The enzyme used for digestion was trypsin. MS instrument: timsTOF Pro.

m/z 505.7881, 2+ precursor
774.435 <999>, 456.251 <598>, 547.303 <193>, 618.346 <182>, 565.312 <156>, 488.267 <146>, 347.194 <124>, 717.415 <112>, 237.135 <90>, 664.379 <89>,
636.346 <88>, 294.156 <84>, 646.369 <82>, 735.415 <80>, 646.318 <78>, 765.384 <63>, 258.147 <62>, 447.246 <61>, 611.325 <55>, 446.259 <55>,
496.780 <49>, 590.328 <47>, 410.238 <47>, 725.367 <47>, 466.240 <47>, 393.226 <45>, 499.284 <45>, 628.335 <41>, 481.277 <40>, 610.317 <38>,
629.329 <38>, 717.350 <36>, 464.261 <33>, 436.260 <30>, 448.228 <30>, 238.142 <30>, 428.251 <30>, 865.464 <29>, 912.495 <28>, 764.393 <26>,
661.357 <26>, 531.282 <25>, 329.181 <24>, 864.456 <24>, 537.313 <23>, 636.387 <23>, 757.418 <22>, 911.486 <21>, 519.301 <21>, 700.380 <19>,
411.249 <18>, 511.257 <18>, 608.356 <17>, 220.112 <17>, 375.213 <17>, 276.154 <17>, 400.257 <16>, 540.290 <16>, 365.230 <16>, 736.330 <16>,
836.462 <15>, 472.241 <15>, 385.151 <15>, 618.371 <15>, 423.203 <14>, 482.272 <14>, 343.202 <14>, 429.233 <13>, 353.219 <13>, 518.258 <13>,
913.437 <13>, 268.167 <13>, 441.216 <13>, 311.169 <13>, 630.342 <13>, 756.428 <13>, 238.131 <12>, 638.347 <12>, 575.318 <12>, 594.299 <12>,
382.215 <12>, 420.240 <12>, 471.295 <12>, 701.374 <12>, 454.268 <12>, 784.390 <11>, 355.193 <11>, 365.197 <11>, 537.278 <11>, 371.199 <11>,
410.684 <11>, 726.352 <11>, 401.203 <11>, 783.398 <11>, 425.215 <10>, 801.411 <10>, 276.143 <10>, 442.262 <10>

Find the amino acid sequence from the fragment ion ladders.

Precursor: m/z 505.7881; charge: 2+; neutral mass: 1009.562 Da.

Take water plus a proton (19.018) as the start and read the y series from the C-terminus:
y2 276.154: +257.136 = a gap that could be A + W, or E + K, or R + T
y3 347.194: +71.040 = A
y4 446.259: +99.065 = V
y5 547.303: +101.044 = T
y6 618.346: +71.043 = A
y7 717.415: +99.069 = V
y8 774.435: +57.020 = G
y9 911.486: +137.051 = H
From the final y ion to the full peptide (MH+): 99.08 = V

In the b series, reading runs from the N-terminus and begins at a proton (1.007):
b2 237.135: +236.128 = a gap that could be H + V
b3 294.156: +57.021 = G
b4 393.226: +99.070 = V
b5 464.261: +71.035 = A
b6 565.312: +101.051 = T
b7 664.379: +99.067 = V
b8 735.415: +71.036 = A
b9 864.456: +129.041 = E
Subtract the last b ion from the whole peptide (MH+, less water): 128.10 = K

It matches VHGVATVAEK, which is 1009.556 Da by calculation.

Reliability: 0.99
Interpreted peaks: y(2) +EK (276.154), y(3) +A (347.194), y(4) +V (446.259), y(5) +T (547.303), y(6) +A (618.346), y(7) +V (717.415), y(8) +G (774.435), y(9) +H (911.486), y(9)²⁺ (456.251), b(2) +VH (237.135), b(3) +G (294.156), b(4) +V (393.226), b(5) +A (464.261), b(6) +T (565.312), b(7) +V (664.379), b(8) +A (735.415), b(9) +E (864.456), y(2)-H2O (258.147), y(3)-H2O (329.181), y(4)-H2O (428.251), y(4)-NH3 (429.233), y(7)-NH3 (700.380), y(8)-H2O (756.428), y(8)-NH3 (757.418), y(9)-H2O²⁺ (447.246), b(3)-H2O (276.143), b(4)-H2O (375.213), b(7)-H2O (646.369), a(4) (365.230), a(6) (537.313), a(7) (636.387), a(9) (836.462), p-H2O²⁺ (496.780), TVAE internal (401.203)